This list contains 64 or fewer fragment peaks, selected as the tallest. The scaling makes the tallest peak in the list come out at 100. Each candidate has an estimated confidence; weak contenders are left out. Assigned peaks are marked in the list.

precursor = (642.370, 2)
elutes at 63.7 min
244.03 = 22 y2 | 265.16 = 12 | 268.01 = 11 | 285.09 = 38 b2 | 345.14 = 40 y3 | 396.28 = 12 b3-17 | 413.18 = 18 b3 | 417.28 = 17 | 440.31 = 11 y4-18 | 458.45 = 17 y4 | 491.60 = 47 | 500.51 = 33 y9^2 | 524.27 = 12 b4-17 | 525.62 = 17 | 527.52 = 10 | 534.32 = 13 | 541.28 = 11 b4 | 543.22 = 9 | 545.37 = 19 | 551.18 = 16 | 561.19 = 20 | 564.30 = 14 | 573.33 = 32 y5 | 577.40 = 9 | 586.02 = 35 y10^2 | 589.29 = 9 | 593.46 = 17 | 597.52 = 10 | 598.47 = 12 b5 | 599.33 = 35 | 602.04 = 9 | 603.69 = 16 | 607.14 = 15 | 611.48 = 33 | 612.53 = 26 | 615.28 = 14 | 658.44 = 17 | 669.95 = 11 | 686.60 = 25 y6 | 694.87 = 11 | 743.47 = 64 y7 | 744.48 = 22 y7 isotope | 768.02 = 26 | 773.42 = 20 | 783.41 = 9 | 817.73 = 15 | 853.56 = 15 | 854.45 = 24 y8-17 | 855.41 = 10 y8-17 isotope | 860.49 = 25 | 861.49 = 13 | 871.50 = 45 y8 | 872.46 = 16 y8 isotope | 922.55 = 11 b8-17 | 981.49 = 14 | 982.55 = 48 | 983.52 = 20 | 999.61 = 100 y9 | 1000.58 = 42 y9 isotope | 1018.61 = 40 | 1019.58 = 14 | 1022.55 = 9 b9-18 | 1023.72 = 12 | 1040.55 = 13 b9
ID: IK[Carbamyl]QQGLDITPK
Assignment confidence: probable, 85%
Modified residues: carbamylation on K2 | Theoretical neutral mass: 1282.7245 Da | Bonds covered: 9 of 10 | Measured neutral mass: 1282.725 Da | Order taken from the database: P10-K11

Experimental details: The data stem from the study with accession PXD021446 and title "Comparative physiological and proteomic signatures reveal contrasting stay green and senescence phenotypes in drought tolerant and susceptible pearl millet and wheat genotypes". Species listed for the study: Triticum aestivum and [Pennisetum] glaucum subsp. monodii. Experimental condition: extract: total protein, SDS-PAGE pre-fractionated, in-gel tryptic digest. Proteolysis was carried out with trypsin. Run on LTQ Orbitrap Elite, fragmented with CID. Expect fragment mass errors of up to 0.5 m/z.